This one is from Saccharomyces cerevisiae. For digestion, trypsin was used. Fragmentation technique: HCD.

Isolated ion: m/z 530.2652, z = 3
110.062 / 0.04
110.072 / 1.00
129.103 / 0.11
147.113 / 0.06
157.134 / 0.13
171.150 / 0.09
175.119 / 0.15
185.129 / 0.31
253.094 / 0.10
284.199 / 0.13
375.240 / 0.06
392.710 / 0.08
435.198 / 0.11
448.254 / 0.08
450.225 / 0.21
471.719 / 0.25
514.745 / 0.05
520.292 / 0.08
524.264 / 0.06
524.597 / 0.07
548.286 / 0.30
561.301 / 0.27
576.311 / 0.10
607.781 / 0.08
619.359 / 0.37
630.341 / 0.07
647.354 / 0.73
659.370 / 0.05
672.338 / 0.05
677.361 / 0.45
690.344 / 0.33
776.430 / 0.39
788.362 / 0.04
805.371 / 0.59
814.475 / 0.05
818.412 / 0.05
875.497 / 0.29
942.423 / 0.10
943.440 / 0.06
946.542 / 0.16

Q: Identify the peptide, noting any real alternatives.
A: RDYLVHDEGEISR (very strong, 99%)

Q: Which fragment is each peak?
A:
y1: 175.119
y3: 375.240
y5: 561.301
y6: 690.344
y7: 805.371
y8: 942.423
y8 2+: 471.719
b3: 435.198
b4: 548.286
b5: 647.354
b6 2+: 392.710
b7 2+: 450.225
b8 2+: 514.745
b10 2+: 607.781
y6-H2O: 672.338
a4: 520.292
a5: 619.359
p-H2O 3+: 524.264
HD internal: 253.094
Imm-H: 110.072
p-H2O 3+ isotope: 524.597
Apparently also in the isolation window: IAVVTQATTR, charge 2, m/z 530.31; its peaks: b2 185.129, b3 284.199, y4 448.254, y5 576.311, y6 677.361, y7 776.430, y8 875.497